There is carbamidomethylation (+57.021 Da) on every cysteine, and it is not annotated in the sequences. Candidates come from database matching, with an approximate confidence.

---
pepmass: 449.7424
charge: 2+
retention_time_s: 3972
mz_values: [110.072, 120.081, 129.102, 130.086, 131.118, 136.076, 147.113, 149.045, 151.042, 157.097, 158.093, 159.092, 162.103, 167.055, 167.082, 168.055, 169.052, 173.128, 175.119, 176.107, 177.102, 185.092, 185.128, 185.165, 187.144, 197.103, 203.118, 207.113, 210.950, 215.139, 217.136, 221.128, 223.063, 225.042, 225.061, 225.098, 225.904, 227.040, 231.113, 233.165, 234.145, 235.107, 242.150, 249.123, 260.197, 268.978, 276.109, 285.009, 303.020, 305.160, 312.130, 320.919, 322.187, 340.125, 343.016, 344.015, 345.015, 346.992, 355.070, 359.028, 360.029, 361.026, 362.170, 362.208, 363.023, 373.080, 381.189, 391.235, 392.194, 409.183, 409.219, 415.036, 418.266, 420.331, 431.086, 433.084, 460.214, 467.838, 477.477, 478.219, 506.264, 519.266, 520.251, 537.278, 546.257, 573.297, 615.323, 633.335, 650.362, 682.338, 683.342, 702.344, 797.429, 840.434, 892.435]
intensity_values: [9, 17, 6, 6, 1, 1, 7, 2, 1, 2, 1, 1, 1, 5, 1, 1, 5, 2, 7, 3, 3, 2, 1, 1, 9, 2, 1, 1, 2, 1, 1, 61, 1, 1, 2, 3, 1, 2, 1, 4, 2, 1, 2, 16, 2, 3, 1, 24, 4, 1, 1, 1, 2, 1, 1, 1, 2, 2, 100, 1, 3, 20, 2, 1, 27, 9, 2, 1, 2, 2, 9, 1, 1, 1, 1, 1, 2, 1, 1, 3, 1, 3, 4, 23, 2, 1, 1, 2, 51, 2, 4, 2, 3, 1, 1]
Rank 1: TFLQSFR
Confidence: 0.99
Mods: none | Formula: C42H63N11O11 | Precursor mass error: -0.7 ppm | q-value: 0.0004 | Protein match: Guanine nucleotide exchange factor (A0A0F7SE79) | Taxon: Phaffia rhodozyma | Order not fixed by the main ion series: none
Marked peaks: imm(F) 120.08 | y1-NH3 158.09 | y1 175.12 | a2 221.13 | b2-H2O 231.11 | b2 249.12 | y2-NH3 305.16 | y2 322.19 | b3 362.21 | y3-NH3 392.19 | y3 409.22 | y4-H2O 519.27 | y4-NH3 520.25 | y4 537.28 | y5-NH3 633.34 | y5 650.36 | y6 797.43

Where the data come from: The sample originates from Phaffia rhodozyma. Enzymatic digestion was performed using trypsin. MS/MS on Q Exactive HF-X, fragmentation by HCD.